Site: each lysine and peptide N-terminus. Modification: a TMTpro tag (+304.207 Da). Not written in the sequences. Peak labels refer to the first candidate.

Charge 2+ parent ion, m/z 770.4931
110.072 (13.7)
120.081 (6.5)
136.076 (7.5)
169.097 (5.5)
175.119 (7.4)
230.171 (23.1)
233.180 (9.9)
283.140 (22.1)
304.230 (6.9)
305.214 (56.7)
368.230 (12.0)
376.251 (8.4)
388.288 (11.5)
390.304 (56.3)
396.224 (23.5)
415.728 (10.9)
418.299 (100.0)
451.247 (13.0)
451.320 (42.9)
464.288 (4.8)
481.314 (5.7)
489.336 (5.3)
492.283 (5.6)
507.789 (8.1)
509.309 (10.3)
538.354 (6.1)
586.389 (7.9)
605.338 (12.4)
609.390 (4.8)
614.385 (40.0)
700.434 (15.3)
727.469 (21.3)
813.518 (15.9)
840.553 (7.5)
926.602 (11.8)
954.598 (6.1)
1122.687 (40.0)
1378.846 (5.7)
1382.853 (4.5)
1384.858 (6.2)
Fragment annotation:
451.320 y1 +K
614.385 y2 +Y
727.469 y3 +L
840.553 y4 +L
954.598 y5 +N
1122.687 y7 +PA
418.299 b1 +L
586.389 b3 +PA
700.434 b4 +N
813.518 b5 +L
926.602 b6 +L
390.304 a1
169.097 int. PA
283.140 int. PAN
396.224 int. PANL
509.309 int. PANLL
136.076 immonium Y
305.214 whole tag
Proposed peptide: LPANLLYK, very strong, 99%
Modifications: only the fixed ones; Theoretical neutral mass: 1538.9681 Da; Error: +2.3 ppm; Intensity explained: 72%; Cleavages seen: 6 of 7; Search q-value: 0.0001; Protein's organism: Mus musculus; Precursor neutral mass: 1538.972 Da

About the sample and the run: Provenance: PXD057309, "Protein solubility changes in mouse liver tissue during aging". The sample material stems from Mus musculus. Liver fractions run on short gels, in-gel trypsin digestion, TMT 18-plex labelling, pooled, basic pH reverse-phase offline fractionation, nano C18 acidic LC-MS/MS (90 min) in data-dependent HCD mode. Sample conditions: run type: fraction series; material: liver; fraction: 15. The peptides result from digestion with trypsin. How were the spectra acquired? On Orbitrap Exploris 480, using HCD.